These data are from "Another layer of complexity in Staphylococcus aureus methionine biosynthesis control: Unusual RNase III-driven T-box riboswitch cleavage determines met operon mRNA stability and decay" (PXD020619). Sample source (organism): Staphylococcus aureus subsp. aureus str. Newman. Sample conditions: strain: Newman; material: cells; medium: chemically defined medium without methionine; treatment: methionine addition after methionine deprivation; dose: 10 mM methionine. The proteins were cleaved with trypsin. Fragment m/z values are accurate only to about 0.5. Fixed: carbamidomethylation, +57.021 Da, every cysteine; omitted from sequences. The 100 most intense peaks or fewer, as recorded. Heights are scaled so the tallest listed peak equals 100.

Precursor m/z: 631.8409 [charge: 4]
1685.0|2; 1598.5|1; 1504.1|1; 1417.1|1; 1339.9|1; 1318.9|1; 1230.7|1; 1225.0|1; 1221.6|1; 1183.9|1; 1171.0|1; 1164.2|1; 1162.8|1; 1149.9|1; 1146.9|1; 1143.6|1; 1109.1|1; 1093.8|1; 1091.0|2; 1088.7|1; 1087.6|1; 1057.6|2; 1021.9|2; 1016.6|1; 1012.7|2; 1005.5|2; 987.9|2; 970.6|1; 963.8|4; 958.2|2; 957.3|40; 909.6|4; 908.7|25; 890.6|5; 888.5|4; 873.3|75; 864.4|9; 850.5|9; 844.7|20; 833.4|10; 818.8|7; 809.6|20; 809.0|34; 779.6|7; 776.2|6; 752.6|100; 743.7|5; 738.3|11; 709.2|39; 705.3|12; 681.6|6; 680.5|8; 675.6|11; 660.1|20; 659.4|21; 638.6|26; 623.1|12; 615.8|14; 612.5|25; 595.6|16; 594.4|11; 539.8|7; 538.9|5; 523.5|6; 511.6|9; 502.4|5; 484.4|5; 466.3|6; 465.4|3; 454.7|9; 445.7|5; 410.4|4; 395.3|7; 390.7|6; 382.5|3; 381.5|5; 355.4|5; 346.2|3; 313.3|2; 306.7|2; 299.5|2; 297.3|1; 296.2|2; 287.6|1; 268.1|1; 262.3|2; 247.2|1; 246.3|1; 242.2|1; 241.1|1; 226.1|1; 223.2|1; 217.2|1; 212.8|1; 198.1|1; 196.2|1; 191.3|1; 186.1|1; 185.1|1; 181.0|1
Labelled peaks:
- 313.3: b3
- 395.3: b4-NH3
- 465.4: b5-H2O
- 466.3: b5-NH3
- 511.6: b11++
- 539.8: y14+++
- 594.4: b6-H2O
- 595.6: b13-H2O++
- 612.5: b6
- 615.8: y10++
- 638.6: y18+++
- 659.4: y11++
- 705.3: y20+++
- 709.2: y12++
- 738.3: y21+++
- 752.6: y13++
- 776.2: y22+++
- 809.0: y14++
- 844.7: y15++
- 864.4: y16-H2O++ or y16-NH3++
- 873.3: y16++
- 890.6: b10-H2O
- 908.7: y17++ or b10
- 957.3: y18++
Match: QAIVAEPAGALSVSALENYKDHIK (confidence 99%)
Elemental formula: C112H182N30O36
Calculated mass: 2523.3333 Da
Precursor mass error: +0.5 ppm
Matched intensity: 69%
Backbone bonds with an ion: 11 of 23
Source protein: L-threonine dehydratase (ilvA, A0A0H3K9Q3)
Position in protein: 283-306
Precursor neutral mass: 2523.334 Da
Order taken from the database: Q1-A2, A5-E6, P7-A8, A15-K24